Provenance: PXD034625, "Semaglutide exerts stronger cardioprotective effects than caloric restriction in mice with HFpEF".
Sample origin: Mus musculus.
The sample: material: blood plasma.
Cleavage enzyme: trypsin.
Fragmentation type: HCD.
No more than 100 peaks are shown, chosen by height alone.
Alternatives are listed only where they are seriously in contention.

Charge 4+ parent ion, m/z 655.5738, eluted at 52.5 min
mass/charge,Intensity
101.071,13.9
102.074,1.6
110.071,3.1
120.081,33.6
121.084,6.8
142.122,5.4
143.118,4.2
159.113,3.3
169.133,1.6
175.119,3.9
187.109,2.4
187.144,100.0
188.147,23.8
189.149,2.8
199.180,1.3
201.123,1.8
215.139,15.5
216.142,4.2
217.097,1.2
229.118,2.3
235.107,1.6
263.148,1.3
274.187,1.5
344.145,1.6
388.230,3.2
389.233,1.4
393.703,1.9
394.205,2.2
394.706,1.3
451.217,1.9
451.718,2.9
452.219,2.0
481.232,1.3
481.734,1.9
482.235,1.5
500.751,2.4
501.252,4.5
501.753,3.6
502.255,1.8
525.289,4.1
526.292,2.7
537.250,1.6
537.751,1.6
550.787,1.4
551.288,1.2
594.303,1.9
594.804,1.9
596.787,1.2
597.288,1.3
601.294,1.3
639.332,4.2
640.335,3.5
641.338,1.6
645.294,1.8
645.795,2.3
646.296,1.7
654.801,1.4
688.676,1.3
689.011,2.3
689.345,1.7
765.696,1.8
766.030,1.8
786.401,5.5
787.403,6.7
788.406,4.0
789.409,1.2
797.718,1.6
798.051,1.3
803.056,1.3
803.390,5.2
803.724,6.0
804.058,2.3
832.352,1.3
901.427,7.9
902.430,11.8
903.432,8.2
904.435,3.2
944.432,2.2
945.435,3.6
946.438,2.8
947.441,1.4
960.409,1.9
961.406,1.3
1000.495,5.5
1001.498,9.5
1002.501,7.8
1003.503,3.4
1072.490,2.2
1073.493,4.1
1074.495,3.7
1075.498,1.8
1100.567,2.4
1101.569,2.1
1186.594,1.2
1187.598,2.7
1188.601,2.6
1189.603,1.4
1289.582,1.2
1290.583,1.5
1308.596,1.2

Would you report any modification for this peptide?
Nope.

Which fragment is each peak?
immonium Q at 101.071, immonium Q M+1 at 102.074, immonium H at 110.071, immonium F at 120.081, immonium F M+1 at 121.084, int(SV-CO) at 159.113, y1+ at 175.119, int(SV) at 187.109, a2+ at 187.144, a2+ M+1 at 188.147, a2+ M+2 at 189.149, int(LD-CO) at 201.123, b2+ at 215.139, b2+ M+1 at 216.142, int(FS-H2O) at 217.097, int(LD) at 229.118, int(FS) at 235.107, y4++ at 263.148, y2+ at 274.187, int(LDD) at 344.145, y3+ at 388.230, y3+ M+1 at 389.233, y6++ at 393.703, y7++ at 451.217, y8++ at 500.751, y4+ at 525.289, y4+ M+1 at 526.292, y5+ at 639.332, y5+ M+1 at 640.335, y5+ M+2 at 641.338, y6+ at 786.401, y7+ at 901.427, y8+ at 1000.495, y10+ at 1186.594

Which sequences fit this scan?
TILDDLRTDDQFSVVDFNHNVR 99%

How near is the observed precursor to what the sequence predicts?
Against the calculated m/z of 655.5754, the error is -2.4 ppm.

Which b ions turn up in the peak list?
b2.